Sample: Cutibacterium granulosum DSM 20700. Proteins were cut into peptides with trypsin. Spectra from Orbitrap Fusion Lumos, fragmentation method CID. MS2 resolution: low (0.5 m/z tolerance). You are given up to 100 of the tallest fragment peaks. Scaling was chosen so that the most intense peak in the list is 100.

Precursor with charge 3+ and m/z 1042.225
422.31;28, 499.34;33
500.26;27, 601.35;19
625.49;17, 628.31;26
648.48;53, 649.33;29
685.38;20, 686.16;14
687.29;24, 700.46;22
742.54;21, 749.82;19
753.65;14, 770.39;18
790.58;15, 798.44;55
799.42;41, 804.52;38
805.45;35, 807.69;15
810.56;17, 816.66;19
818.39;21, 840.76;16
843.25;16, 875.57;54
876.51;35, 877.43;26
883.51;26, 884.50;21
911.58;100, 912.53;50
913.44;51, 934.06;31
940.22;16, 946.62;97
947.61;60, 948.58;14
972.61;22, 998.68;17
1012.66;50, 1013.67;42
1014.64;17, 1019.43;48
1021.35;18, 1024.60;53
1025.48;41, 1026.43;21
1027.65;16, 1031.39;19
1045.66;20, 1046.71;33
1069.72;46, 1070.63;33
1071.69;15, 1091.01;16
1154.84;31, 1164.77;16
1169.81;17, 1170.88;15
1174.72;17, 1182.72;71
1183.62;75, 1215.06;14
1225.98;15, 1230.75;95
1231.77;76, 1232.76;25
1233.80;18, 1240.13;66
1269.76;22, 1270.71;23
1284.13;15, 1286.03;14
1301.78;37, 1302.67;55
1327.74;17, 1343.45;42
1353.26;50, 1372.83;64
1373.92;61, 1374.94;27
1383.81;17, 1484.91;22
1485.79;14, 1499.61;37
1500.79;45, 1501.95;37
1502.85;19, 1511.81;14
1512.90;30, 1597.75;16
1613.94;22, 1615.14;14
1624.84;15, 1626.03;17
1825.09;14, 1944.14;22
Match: RAAAEEGIITGISGGGALQAAGQVAARPEFAGK (confidence 0.99)
Modified residues: none
Molecular formula: C134H222N42O44
Bonds covered: 23 of 32
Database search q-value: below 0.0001
Taxon: Cutibacterium granulosum
Matched peaks:
ion	m/z
y4	422.31
b5	499.34
b6	628.31
y6	648.48
y6 13C	649.33
b7	685.38
b8	798.44
y7	804.52
y16++	807.69
y17++	843.25
y8	875.57
y8 13C	876.51
b9	911.58
y9	946.62
y9 13C	947.61
b10	1012.66
y10	1045.66
b11	1069.72
b11 13C	1070.63
b12	1182.72
y12	1230.75
y12 13C	1231.77
b13	1269.76
y13	1301.78
b29-H2O++	1343.45
y14	1372.83
y14 13C	1373.92
b15	1383.81
y32++	1484.91
y15	1500.79
y15 13C	1501.95
b17	1511.81
y16	1613.94
y16 13C	1615.14
b18	1624.84
b18 13C	1626.03